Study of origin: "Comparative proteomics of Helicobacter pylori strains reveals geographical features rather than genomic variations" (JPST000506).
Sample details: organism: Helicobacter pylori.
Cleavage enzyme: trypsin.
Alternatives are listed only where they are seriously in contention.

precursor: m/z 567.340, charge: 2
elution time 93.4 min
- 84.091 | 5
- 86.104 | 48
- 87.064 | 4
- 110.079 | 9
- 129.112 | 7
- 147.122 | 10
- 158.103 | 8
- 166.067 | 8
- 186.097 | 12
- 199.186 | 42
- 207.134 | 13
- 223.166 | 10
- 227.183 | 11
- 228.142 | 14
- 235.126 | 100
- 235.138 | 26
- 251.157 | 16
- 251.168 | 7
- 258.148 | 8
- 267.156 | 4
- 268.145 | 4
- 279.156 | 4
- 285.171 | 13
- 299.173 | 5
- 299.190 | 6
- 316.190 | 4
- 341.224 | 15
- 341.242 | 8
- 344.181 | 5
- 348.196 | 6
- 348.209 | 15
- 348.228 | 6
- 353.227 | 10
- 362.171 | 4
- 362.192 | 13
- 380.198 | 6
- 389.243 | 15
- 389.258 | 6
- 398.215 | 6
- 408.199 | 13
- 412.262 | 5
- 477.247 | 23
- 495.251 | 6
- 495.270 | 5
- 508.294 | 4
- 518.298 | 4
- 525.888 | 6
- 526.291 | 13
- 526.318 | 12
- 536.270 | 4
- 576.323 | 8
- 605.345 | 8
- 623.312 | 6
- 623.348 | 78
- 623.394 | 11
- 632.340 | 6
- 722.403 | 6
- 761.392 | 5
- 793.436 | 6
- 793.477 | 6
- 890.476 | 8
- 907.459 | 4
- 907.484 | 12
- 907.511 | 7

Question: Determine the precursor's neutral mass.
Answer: 1132.665 Da = 2 × (m/z − 1.00728).

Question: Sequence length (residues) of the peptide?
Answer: Its length is 10 residues.

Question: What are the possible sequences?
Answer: LLNAVPHLEK [0.99]

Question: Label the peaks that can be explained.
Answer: y5 at 623.35; a2 at 199.19; internal PHLE at 477.25; internal PHL at 348.21; b3 at 341.22; y3 at 389.24; y4 at 526.29; y2-H2O at 258.15; y5-H2O at 605.35; y8-NH3 at 890.48; y8 at 907.51; internal HLE at 380.20; y7 at 793.48; b4 at 412.26; internal LNA at 299.17; y4-H2O at 508.29

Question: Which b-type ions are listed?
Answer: b3 and b4.

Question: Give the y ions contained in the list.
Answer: y3, y4, y5, y7 and y8.

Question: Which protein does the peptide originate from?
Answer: Dipeptide transport system ATP-binding protein (dppF, A0A238GU56, Helicobacter pylori), residues 252 to 261 (other genes whose proteins hold it: 15).

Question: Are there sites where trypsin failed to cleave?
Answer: Missed cleavages: none.